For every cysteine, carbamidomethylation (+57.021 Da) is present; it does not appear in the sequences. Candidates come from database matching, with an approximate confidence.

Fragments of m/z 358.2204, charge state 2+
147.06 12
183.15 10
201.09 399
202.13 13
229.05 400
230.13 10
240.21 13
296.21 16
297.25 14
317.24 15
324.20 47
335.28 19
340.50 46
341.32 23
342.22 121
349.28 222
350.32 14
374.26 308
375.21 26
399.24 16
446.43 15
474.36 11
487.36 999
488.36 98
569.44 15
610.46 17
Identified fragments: 317.24: y3 +GLK; 374.26: y4 +G; 487.36: y5 +L; 229.05: b2 +DL; 342.22: b3 +L; 399.24: b4 +G; 324.20: b3-H2O; 201.09: a2; 349.28: prec-H2O 2+; 375.21: y4 13C; 488.36: y5 13C
Top candidate: DLLGGLK
Reliability: low
Could also be: DLIGGIK (low)
The sequence fits with Ile and with Leu.
Neutral mass: 714.426 Da

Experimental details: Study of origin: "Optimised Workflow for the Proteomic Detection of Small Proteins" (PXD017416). The analysed material came from Bacillus subtilis subsp. subtilis str. 168. Experimental condition: strain: 168 trp+; material: cells (intracellular proteins); extract: Lys-C digest; method: LTQ Orbitrap Elite, CID. Dissociation method: CID. Expect fragment mass errors of up to 0.5 m/z.